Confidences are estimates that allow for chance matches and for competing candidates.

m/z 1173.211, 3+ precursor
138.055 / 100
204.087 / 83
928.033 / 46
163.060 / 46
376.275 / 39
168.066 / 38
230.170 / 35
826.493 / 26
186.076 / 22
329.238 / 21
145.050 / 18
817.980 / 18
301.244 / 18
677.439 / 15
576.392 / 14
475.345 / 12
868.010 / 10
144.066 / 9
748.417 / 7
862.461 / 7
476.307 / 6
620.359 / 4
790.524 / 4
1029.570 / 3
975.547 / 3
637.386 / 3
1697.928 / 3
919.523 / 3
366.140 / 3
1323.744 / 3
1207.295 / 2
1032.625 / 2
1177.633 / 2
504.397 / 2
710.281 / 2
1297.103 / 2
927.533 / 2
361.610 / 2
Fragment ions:
m/z 376.275: y1+ +K[TMT6plex]
m/z 475.345: y2+ +V
m/z 576.392: y3+ +T
m/z 677.439: y4+ +T
m/z 790.524: y5+ +L
m/z 1032.625: y7+ +QN
m/z 1323.744: y10+ +FGS
m/z 329.238: b1+ +[TMT6plex]-V
m/z 476.307: b2+ +F
m/z 620.359: b4+ +GS
m/z 748.417: b5+ +Q
m/z 862.461: b6+ +N
m/z 975.547: b7+ +L
m/z 1177.633: b9+ +TT
m/z 301.244: a1+
m/z 138.055: ox HexNAc fragment
m/z 144.066: ox HexNAc fragment
m/z 168.066: ox HexNAc-2H2O
m/z 186.076: ox HexNAc-H2O
m/z 204.087: ox HexNAc
m/z 366.140: ox HexHexNAc
m/z 826.493: Y0++
m/z 928.033: Y1++
m/z 1029.570: Y2++
m/z 230.170: cleaved tag
Candidate: [TMT6plex]-VFGSQN[Glycan:HexNAc2Hex9]LTTVK[TMT6plex] as its M+1 isotope
Est. probability: 0.90
Modifications: a TMT 6/10/11-plex tag on the N-terminus, an N-glycan of composition HexNAc2Hex9 on N6 and a TMT 6/10/11-plex tag on K11
Formula: C139[13C]8H244N18[15N]2O76
Calculated monoisotopic mass: 3515.6052 Da
Matched intensity: 82%
Bond coverage: 9 of 10
Protein match: Hypoxia up-regulated protein 1 (Hyou1, Q9JKR6)
Position in protein: 510-520
Precursor neutral mass: 3516.611 Da (M+1 peak)

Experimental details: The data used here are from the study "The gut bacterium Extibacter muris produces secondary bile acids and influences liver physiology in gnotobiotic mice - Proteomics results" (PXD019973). The sample comes from Mus musculus. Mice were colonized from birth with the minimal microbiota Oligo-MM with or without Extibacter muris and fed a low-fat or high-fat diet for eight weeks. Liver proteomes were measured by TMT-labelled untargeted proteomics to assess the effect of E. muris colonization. Sample details: material: liver. Digest: trypsin. The measurements were made on Q Exactive HF.